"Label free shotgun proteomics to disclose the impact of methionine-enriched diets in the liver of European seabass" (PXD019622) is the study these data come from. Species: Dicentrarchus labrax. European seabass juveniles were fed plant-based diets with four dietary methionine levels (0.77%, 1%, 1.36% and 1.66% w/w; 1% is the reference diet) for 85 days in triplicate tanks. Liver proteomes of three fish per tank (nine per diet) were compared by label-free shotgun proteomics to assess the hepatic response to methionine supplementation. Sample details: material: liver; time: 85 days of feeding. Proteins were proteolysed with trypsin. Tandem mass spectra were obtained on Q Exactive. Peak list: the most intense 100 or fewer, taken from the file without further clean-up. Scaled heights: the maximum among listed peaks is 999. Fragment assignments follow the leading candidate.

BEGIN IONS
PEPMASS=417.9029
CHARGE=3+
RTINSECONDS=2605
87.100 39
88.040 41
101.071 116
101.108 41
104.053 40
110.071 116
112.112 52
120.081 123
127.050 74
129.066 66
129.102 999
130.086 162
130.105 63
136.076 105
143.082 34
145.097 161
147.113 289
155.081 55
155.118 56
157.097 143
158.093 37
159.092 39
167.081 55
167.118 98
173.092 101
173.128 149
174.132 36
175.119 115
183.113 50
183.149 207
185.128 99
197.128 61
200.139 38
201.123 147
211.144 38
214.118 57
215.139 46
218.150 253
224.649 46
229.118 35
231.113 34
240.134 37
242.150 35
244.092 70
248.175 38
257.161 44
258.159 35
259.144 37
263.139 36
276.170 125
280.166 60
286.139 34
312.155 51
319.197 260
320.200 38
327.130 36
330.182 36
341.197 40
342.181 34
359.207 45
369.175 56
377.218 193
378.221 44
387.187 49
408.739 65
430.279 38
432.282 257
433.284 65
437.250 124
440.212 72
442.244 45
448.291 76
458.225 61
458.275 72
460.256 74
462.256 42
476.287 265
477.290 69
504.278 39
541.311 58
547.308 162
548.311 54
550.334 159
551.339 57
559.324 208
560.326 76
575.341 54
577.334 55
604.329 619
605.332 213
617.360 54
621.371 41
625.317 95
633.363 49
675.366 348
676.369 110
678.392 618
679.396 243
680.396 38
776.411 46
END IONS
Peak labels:
y1 +K 147.11
y2 +A 218.15
y3 +T 319.20
y4 +L 432.28
y5 +D 547.31
y6 +G 604.33
y7 +A 675.37
y8 +T 776.41
b2 +KF 276.17
b3 +T 377.22
b4 +V 476.29
b5 +T 577.33
y1-H2O 129.10
y1-NH3 130.09
y2-H2O 200.14
y2-NH3 201.12
b2-H2O 258.16
b2-NH3 259.14
b3-H2O 359.21
b4-H2O 458.28
b5-H2O 559.32
b5-H2O++ 280.17
a1 101.11
a2 248.18
a4 448.29
internal AGD 244.09
internal GDL 286.14
internal GDLT 387.19
Imm-D 88.04
Imm-F 120.08
y1-H2O 13C 130.11
y3 13C 320.20
b3 13C 378.22
y4 13C 433.28
b4 13C 477.29
y5 13C 548.31
b5-H2O 13C 560.33
y6 13C 605.33
y7 13C 676.37
Sequence: KFTVTAGDLTAK
How sure: 99%
Runners-up: -
Theoretical neutral mass: 1250.6871 Da; Matched intensity: 55%; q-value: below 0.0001; Protein match: Protein disulfide-isomerase (pdia2, A0A8C4IP19); Neutral mass: 1250.687 Da; Stretches of unproven order: K1-F2